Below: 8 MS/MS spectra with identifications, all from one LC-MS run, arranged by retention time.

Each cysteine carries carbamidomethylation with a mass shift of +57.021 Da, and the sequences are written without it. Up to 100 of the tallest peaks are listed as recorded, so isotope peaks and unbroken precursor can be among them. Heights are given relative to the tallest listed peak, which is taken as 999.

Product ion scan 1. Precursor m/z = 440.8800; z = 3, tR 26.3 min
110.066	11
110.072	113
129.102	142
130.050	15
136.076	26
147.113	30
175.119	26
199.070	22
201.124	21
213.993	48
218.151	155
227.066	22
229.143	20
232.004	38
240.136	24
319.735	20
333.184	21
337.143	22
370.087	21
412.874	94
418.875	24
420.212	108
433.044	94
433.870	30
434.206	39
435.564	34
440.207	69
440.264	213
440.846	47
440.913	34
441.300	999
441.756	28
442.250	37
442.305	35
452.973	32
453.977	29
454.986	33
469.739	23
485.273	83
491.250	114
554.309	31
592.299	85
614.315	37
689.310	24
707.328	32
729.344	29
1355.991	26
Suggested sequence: KQDIEDTASDAK
Chance of being right: 0.99
PTMs: none; Precursor error: -1.8 ppm
Peak assignments: y2 at 218.15; y1-H2O at 129.10; y5 at 491.25; y4 at 420.21; y6 at 592.30; b4 at 485.27; b5 at 614.32; y7 at 707.33; y1 at 147.11; b6 at 729.34; b2-NH3 at 240.14; y7-H2O at 689.31; y3 at 333.18; y2-NH3 at 201.12

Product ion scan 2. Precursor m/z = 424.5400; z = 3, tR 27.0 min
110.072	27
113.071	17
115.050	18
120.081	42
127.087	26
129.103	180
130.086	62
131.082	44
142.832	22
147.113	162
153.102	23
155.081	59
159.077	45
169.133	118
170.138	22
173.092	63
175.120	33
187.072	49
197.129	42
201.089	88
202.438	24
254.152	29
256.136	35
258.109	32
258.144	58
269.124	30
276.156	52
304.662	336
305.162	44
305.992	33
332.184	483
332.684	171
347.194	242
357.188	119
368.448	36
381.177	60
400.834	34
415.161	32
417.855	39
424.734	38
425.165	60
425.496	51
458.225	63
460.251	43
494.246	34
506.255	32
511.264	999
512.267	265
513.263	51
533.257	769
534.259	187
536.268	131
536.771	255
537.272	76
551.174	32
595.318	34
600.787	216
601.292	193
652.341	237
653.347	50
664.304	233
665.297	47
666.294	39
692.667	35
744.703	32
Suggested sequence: AERPGPMGEAEK
Chance of being right: 0.99
PTMs: none; Precursor error: +0.5 ppm
Peak assignments: b5 at 511.26; y5 at 533.26; b6++ at 304.66; b5 iso1 at 512.27; y3 at 347.19; y6 at 664.30; y11++ at 600.79; y11++ iso1 at 601.29; y5 iso1 at 534.26; y1-H2O at 129.10; y1 at 147.11; y10++ at 536.27; b3 at 357.19; b2 at 201.09; a2 at 173.09; y4-H2O at 458.23; y1-NH3 at 130.09; y7++ at 381.18; internal PG at 155.08; y2-H2O at 258.14; y2 at 276.16; internal GE at 187.07; internal GE-CO at 159.08; b6++ iso1 at 305.16; b5++ at 256.14; internal GEA at 258.11; internal PG-CO at 127.09

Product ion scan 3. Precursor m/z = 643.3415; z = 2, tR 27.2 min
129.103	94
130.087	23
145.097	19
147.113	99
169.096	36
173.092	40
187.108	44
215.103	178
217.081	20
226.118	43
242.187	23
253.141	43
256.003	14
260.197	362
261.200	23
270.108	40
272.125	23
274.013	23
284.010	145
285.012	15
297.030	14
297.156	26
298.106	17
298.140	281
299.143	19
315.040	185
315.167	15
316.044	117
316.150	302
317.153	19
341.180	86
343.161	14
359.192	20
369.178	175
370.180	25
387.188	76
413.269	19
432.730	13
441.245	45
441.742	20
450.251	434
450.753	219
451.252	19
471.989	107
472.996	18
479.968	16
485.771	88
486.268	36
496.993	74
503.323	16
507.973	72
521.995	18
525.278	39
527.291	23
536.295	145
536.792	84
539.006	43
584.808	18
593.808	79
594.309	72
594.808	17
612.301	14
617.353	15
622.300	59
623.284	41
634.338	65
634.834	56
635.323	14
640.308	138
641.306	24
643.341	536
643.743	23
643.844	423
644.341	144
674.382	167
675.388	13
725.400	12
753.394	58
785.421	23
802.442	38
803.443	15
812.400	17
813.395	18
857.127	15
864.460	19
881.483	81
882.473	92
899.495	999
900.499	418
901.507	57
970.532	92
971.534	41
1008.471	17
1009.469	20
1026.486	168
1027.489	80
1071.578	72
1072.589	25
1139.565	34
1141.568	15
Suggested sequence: VDTAPQGNKDLK
Chance of being right: 0.99
PTMs: none; Precursor error: +0.8 ppm
Peak assignments: y8 at 899.50; parent++ at 643.34; y8++ at 450.25; parent++ iso1 at 643.84; y8 iso1 at 900.50; y2 at 260.20; b3 at 316.15; b3-H2O at 298.14; y8++ iso1 at 450.75; b2 at 215.10; b4-H2O at 369.18; b10 at 1026.49; y6 at 674.38; y10++ at 536.30; parent++ iso2 at 644.34; internal PQGNKD at 640.31; y1 at 147.11; y1-H2O at 129.10; y8-NH3 at 882.47; y9 at 970.53; y9++ at 485.77; y10++ iso1 at 536.79; y8-H2O at 881.48; b10 iso1 at 1027.49; y11++ at 593.81; b4 at 387.19; y11++ iso1 at 594.31; y10 at 1071.58; parent-H2O++ at 634.34; y8 iso2 at 901.51; parent-H2O++ iso1 at 634.83; y8-H2O++ at 441.25; a2 at 187.11; internal PQ at 226.12; y9 iso1 at 971.53; internal TA at 173.09; internal PQGNK at 525.28; y7 at 802.44; internal AP at 169.10; y9++ iso1 at 486.27; b11 at 1139.57; internal APQ at 297.16; y10 iso1 at 1072.59; b4-H2O iso1 at 370.18; internal PQGNKD iso1 at 641.31; y2 iso1 at 261.20; y1-NH3 at 130.09; y2-H2O at 242.19; y10-H2O++ at 527.29; y7-NH3 at 785.42; a4 at 359.19; internal DT at 217.08; b10-NH3 at 1009.47; y8++ iso2 at 451.25; b3 iso1 at 317.15; internal TA-CO at 145.10; b3-H2O iso1 at 299.14; y11-H2O++ at 584.81; b10-H2O at 1008.47; y11++ iso2 at 594.81; y4 at 503.32; y7 iso1 at 803.44; b6 at 612.30; y6 iso1 at 675.39

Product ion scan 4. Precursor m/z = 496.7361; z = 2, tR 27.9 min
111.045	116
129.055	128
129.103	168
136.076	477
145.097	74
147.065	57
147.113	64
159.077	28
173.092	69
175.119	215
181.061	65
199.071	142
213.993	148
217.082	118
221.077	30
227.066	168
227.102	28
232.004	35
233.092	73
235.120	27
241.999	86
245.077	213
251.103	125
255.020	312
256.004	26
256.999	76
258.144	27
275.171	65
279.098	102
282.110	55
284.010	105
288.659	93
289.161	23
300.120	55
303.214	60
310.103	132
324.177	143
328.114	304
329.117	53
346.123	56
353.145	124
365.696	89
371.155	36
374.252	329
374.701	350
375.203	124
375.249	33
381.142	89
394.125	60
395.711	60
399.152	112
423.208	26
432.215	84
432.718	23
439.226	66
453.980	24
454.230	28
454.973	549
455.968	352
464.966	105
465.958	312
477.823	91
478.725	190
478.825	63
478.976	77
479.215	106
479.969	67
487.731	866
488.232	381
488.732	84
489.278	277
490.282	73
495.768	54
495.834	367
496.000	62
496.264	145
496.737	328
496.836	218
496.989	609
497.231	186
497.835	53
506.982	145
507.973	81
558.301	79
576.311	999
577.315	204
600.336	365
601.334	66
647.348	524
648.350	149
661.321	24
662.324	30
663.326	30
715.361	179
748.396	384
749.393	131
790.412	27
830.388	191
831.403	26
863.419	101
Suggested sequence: EDTASDAKR
Chance of being right: 0.99
PTMs: none; Precursor error: +0.6 ppm
Peak assignments: y5 at 576.31; parent-H2O++ at 487.73; y6 at 647.35; y7 at 748.40; parent-H2O++ iso1 at 488.23; y7++ at 374.70; y3 at 374.25; parent++ at 496.74; b3-H2O at 328.11; y4 at 489.28; y1 at 175.12; b2 at 245.08; y5 iso1 at 577.32; b2-H2O at 227.07; y6 iso1 at 648.35; y6++ at 324.18; y7 iso1 at 749.39; y7++ iso1 at 375.20; a2 at 217.08; b4-H2O at 399.15; y8 at 863.42; y5++ at 288.66; y7-H2O++ at 365.70; parent-H2O++ iso2 at 488.73; y8++ at 432.22; y5-H2O at 558.30; internal TA-CO at 145.10; y4 iso1 at 490.28; internal TA at 173.09; y2 at 303.21; b3 at 346.12; b3-H2O iso1 at 329.12; internal AS at 159.08; y8-H2O++ at 423.21; y5++ iso1 at 289.16; y8++ iso1 at 432.72

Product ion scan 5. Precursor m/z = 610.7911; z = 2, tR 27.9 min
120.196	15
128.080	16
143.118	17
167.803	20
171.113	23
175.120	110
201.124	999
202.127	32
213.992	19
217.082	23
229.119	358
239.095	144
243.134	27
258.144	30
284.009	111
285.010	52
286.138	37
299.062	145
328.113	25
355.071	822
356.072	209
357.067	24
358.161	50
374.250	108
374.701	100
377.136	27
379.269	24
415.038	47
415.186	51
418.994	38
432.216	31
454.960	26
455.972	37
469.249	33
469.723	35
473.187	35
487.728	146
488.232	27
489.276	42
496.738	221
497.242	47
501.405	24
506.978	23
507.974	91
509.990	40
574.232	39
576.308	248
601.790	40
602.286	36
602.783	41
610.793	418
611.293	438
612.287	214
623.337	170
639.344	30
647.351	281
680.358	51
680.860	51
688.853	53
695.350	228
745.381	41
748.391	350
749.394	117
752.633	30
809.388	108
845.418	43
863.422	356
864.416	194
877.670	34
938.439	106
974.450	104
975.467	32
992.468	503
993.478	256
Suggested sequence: DIEDTASDAKR
Chance of being right: 0.99
PTMs: none; Precursor error: -0.3 ppm
Peak assignments: a2 at 201.12; y9 at 992.47; parent++ iso1 at 611.29; parent++ at 610.79; b2 at 229.12; y8 at 863.42; y7 at 748.39; y6 at 647.35; y9 iso1 at 993.48; y5 at 576.31; y9++ at 496.74; y9-H2O++ at 487.73; y7 iso1 at 749.39; y1 at 175.12; y3 at 374.25; y9-H2O at 974.45; y7++ at 374.70; b3 at 358.16; y9++ iso1 at 497.24; y8-H2O at 845.42; y4 at 489.28; parent-H2O++ iso2 at 602.78; parent-H2O++ at 601.79; b5 at 574.23; parent-H2O++ iso1 at 602.29; b4 at 473.19; a2 iso1 at 202.13; y8++ at 432.22; internal IE at 243.13; y9-H2O++ iso1 at 488.23; internal DT at 217.08

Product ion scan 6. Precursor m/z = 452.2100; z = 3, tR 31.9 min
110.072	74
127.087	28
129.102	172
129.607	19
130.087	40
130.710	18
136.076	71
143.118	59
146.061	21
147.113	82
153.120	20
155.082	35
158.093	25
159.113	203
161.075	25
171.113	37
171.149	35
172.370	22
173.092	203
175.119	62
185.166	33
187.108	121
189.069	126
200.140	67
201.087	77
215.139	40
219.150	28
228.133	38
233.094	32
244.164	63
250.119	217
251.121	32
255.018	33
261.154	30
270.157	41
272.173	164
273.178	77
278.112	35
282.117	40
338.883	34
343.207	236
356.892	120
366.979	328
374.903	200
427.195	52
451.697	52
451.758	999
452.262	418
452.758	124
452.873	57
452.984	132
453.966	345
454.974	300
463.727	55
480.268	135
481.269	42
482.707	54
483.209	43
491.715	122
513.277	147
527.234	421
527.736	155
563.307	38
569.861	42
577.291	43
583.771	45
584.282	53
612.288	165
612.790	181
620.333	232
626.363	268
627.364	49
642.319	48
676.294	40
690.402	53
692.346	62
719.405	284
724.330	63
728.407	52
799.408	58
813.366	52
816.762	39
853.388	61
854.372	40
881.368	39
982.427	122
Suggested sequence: MGLAEEDEHAPR
Chance of being right: 0.90
PTMs: none; Precursor error: +7.3 ppm
Peak assignments: y9++ at 527.23; y3 at 343.21; y11++ iso1 at 612.79; y11++ at 612.29; y2 at 272.17; y9++ iso1 at 527.74; y4 at 480.27; b2 at 189.07; y8 at 982.43; y8++ at 491.72; imm H at 110.07; y6 at 724.33; y1 at 175.12; y7 at 853.39; y8-H2O++ at 482.71; y7++ at 427.20; y10++ at 583.77; y8-H2O++ iso1 at 483.21; y4 iso1 at 481.27; y1-NH3 at 158.09; a2 at 161.08

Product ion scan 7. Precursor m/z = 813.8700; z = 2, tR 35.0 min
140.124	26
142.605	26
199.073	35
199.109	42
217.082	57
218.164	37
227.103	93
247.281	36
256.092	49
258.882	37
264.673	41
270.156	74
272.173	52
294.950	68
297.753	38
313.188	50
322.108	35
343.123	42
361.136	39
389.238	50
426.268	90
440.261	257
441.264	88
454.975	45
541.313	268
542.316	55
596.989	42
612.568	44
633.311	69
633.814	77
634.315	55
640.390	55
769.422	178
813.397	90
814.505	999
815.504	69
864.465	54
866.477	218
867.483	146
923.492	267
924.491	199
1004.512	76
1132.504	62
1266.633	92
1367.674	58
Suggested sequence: [Carbamyl]-SESPEMGPEVTPAPR
Chance of being right: 0.90
PTMs: carbamylation on the N-terminus; Precursor error: -6.2 ppm
Peak assignments: y5 at 541.31; y9 at 923.49; y4 at 440.26; y8 at 866.48; y9 iso1 at 924.49; y7 at 769.42; y8 iso1 at 867.48; internal PE at 227.10; y4 iso1 at 441.26; y13 at 1367.67; internal ES at 217.08; y5 iso1 at 542.32; y6 at 640.39; y2 at 272.17; internal TP at 199.11; internal ES-H2O at 199.07

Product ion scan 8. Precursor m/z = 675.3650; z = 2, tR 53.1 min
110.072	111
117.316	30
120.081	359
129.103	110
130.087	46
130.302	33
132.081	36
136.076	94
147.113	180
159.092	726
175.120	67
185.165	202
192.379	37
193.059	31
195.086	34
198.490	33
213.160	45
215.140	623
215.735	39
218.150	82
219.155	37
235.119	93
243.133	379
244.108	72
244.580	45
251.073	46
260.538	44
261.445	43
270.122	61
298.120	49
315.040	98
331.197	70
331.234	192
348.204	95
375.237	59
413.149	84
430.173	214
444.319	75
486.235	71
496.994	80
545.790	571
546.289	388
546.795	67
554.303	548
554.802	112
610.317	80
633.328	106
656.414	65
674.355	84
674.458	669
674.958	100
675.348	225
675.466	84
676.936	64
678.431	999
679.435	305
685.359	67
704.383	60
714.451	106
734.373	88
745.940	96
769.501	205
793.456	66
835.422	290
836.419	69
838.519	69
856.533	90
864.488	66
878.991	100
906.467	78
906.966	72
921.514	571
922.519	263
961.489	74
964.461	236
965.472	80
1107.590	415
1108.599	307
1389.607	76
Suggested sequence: LEWGADPHILAK
Chance of being right: 0.99
PTMs: none; Precursor error: +1.1 ppm
Peak assignments: y6 at 678.43; imm W at 159.09; a2 at 215.14; y10-NH3++ at 545.79; y9 at 921.51; y10++ at 554.30; y10 at 1107.59; y10-NH3++ iso1 at 546.29; b2 at 243.13; y10 iso1 at 1108.60; y6 iso1 at 679.44; y9 iso1 at 922.52; internal WGAD at 430.17; y3 at 331.23; y1 at 147.11; y10++ iso1 at 554.80; imm H at 110.07; y1-H2O at 129.10; internal PHI at 348.20; internal PH at 235.12; y2 at 218.15; y11-NH3++ at 610.32; y4 at 444.32; internal WG at 244.11; b4 at 486.24; y10-NH3++ iso2 at 546.80; y7 at 793.46; y8 at 864.49; y1-NH3 at 130.09

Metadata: Sampled organism(s): Homo sapiens. Fragmentation used: HCD.